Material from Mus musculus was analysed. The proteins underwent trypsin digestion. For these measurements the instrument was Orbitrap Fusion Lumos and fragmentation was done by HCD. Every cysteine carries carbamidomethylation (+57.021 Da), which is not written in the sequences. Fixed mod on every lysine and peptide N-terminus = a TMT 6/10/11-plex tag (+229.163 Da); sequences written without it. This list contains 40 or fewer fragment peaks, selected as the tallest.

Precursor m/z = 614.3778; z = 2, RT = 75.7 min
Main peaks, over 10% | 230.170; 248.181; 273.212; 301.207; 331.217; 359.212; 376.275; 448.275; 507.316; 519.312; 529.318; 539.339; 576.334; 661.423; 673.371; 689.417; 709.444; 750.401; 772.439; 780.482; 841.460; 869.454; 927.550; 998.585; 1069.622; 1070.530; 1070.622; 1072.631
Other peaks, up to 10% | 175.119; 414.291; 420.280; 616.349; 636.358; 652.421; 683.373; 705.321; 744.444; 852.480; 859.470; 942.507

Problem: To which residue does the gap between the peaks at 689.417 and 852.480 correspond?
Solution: With a residue mass of 163.063, tyrosine (Y) matches the gap of 163.063.

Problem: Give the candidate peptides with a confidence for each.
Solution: {"AFAGIYK": "99%"}

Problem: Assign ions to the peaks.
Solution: tag ion 230.170, a1 273.212, b1 301.207, y1 376.275, a2 420.280, b2 448.275, b3 519.312, y2 539.339, b4 576.334, y3 652.421, a5 661.423, b5 689.417, y4 709.444, y5 780.482, b6 852.480, y6 927.550

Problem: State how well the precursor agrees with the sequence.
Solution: Calculated m/z: 614.3787; error: -1.5 ppm.

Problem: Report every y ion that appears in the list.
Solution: y1, y2, y3, y4, y5 and y6.